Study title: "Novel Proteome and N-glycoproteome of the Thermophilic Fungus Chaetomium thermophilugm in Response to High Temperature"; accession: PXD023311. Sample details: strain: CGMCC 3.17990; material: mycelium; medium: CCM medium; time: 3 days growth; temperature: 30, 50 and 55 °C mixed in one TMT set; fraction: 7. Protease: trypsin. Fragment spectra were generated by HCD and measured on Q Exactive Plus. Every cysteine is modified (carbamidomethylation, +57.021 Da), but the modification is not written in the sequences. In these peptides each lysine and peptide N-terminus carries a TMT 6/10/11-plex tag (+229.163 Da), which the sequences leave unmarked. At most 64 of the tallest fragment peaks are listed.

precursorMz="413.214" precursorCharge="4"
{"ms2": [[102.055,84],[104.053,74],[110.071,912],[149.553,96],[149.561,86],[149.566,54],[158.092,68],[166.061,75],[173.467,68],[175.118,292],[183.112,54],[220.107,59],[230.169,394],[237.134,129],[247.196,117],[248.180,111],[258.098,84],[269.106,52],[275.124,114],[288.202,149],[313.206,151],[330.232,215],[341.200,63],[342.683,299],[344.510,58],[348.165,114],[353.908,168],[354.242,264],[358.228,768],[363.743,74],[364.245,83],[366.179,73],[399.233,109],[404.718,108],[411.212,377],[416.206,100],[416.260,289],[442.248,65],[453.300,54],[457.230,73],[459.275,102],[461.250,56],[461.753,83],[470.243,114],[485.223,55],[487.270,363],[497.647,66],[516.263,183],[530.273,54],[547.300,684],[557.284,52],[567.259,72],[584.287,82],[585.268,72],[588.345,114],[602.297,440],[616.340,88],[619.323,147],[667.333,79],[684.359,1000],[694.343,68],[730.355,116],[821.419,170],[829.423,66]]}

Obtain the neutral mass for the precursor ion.
It comes to 1648.827 Da, via (m/z − 1.00728) × 4.

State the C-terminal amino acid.
Residue: arginine (R).

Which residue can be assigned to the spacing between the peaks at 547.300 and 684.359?
Gap 137.059: histidine (H), residue mass 137.059.

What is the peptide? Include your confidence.
QEDQVHHMQIR
Certainty: confident

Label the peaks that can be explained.
102.055 (immonium E) | 104.053 (immonium M) | 110.071 (immonium H) | 158.092 (y1-NH3) | 175.118 (y1) | 230.169 (cleaved tag) | 237.134 (internal-VH) | 269.106 (internal-HM) | 275.124 (internal-HH) | 288.202 (y2) | 330.232 (a1) | 342.683 (y5^2) | 358.228 (b1) | 399.233 (y3-NH3) | 411.212 (y6^2) | 416.260 (y3) | 459.275 (a2) | 470.243 (b2-NH3) | 487.270 (b2) | 516.263 (y8-NH3^2) | 530.273 (y4-NH3) | 547.300 (y4) | 584.287 (b3-H2O) | 585.268 (b3-NH3) | 602.297 (b3) | 667.333 (y5-NH3) | 684.359 (y5) | 730.355 (b4) | 821.419 (y6) | 829.423 (b5)

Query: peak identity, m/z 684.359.
m/z 684.359 is identified as y5, representing the last 5 residues (HMQIR), charge 1+.

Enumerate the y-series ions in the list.
y1, y2, y3, y4, y5 and y6.

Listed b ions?
b1, b2, b3, b4 and b5.

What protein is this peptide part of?
Putative flocculation suppression protein (CTHT_0005400, G0RY47, Chaetomium thermophilum), residues 245 to 255.